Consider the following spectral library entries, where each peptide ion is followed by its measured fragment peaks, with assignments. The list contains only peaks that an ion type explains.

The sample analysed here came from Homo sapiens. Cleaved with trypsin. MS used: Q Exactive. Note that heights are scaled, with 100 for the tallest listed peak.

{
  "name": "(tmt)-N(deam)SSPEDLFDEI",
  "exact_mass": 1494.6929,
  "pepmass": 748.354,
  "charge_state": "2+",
  "peak_list": [[120.0805, 58, "imm. F"], [132.1013, 4, "y1"], [217.0811, 10, "internal ED-CO"], [227.1015, 5, "internal PE"], [230.1694, 12, "cleaved tag"], [235.1067, 5, "internal FD-CO"], [243.1331, 11, "y2-H2O"], [245.0759, 13, "internal ED"], [263.1020, 5, "internal FD"], [342.1286, 19, "internal PED"], [345.1966, 15, "b1"], [404.2338, 4, "a2"], [432.2280, 11, "b2"], [491.2649, 12, "a3"], [501.2500, 8, "b3-H2O"], [519.2598, 57, "b3"], [616.3117, 3, "b4"], [717.3617, 5, "a5"], [745.3539, 18, "b5"], [842.3762, 4, "b6-H2O"], [860.3807, 100, "b6"], [973.4650, 14, "b7"]]
}
Match probability: 99%

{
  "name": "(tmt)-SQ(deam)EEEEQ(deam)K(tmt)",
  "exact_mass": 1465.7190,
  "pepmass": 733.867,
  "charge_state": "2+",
  "peak_list": [[230.1701, 100, "cleaved tag"], [241.0815, 7, "internal Q(deam)E-H2O"], [259.0929, 5, "internal Q(deam)E"], [289.2071, 10, "a1"], [317.2017, 11, "b1"], [376.2754, 33, "y1"], [418.2497, 11, "a2"], [446.2447, 17, "b2"], [505.3179, 13, "y2"], [547.2914, 11, "a3"], [575.2868, 17, "b3"], [634.3593, 10, "y3"], [676.3331, 11, "a4"], [704.3295, 18, "b4"], [763.4044, 8, "y4"], [805.3768, 9, "a5"], [833.3715, 20, "b5"], [892.4439, 6, "y5"], [934.4154, 7, "a6"], [962.4134, 18, "b6"], [1021.4833, 6, "y6"], [1063.4618, 5, "a7"], [1091.4565, 10, "b7"], [1150.5319, 4, "y7"]]
}
Match probability: 99%

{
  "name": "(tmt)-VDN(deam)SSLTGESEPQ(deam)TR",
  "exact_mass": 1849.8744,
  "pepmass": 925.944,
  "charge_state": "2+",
  "peak_list": [[158.0924, 9, "y1-NH3"], [175.1181, 37, "y1"], [227.1016, 20, "internal EP"], [230.1692, 100, "cleaved tag"], [276.1656, 34, "y2"], [301.2430, 13, "a1"], [329.2373, 13, "b1"], [444.2647, 23, "b2"], [485.2339, 19, "y4-NH3"], [502.2589, 45, "y4"], [559.2891, 51, "b3"], [646.3225, 13, "b4"], [718.3348, 19, "y6"], [733.3571, 15, "b5"], [818.4415, 9, "a6"], [846.4379, 13, "b6"], [916.9366, 9, "prec-H2O++"], [1292.5927, 27, "y12"]]
}
Match probability: 99%